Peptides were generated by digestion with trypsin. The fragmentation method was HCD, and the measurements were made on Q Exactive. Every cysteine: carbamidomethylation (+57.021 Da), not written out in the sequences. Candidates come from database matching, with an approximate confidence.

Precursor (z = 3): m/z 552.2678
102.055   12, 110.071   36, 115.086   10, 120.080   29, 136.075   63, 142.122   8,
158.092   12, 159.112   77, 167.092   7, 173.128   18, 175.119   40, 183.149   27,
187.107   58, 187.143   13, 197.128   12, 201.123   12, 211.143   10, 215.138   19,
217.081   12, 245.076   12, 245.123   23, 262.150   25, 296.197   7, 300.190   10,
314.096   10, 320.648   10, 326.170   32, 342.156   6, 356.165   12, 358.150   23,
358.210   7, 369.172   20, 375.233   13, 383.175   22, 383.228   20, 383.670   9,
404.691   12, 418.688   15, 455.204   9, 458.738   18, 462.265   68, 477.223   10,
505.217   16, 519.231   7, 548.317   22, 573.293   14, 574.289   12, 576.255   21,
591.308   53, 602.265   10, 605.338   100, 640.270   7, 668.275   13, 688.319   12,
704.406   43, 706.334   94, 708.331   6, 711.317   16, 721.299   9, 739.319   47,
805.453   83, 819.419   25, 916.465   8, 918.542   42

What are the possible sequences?
1. YGHFYAPLDESLSR: 0.99

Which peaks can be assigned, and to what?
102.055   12 [immonium E], 110.071   36 [immonium H], 115.086   10 [?], 120.080   29 [immonium F], 136.075   63 [immonium Y], 142.122   8 [?],
158.092   12 [y1-NH3], 159.112   77 [?], 167.092   7 [?], 173.128   18 [SL-CO internal], 175.119   40 [y1], 183.149   27 [PL-CO internal],
187.107   58 [?], 187.143   13 [?], 197.128   12 [?], 201.123   12 [SL internal], 211.143   10 [PL internal], 215.138   19 [?],
217.081   12 [ES internal], 245.076   12 [DE internal], 245.123   23 [y2-NH3], 262.150   25 [y2], 296.197   7 [?], 300.190   10 [?],
314.096   10 [?], 320.648   10 [?], 326.170   32 [PLD internal], 342.156   6 [GHF internal], 356.165   12 [?], 358.150   23 [b3],
358.210   7 [y3-NH3], 369.172   20 [?], 375.233   13 [y3], 383.175   22 [?], 383.228   20 [?], 383.670   9 [?],
404.691   12 [?], 418.688   15 [b7(2+)], 455.204   9 [?], 458.738   18 [y8(2+)], 462.265   68 [y4], 477.223   10 [a4],
505.217   16 [b4], 519.231   7 [HFYA internal], 548.317   22 [?], 573.293   14 [y5-H2O], 574.289   12 [?], 576.255   21 [?],
591.308   53 [y5], 602.265   10 [?], 605.338   100 [?], 640.270   7 [?], 668.275   13 [b5], 688.319   12 [y6-H2O],
704.406   43 [?], 706.334   94 [y6], 708.331   6 [?], 711.317   16 [a6], 721.299   9 [b6-H2O], 739.319   47 [b6],
805.453   83 [?], 819.419   25 [y7], 916.465   8 [y8], 918.542   42 [?]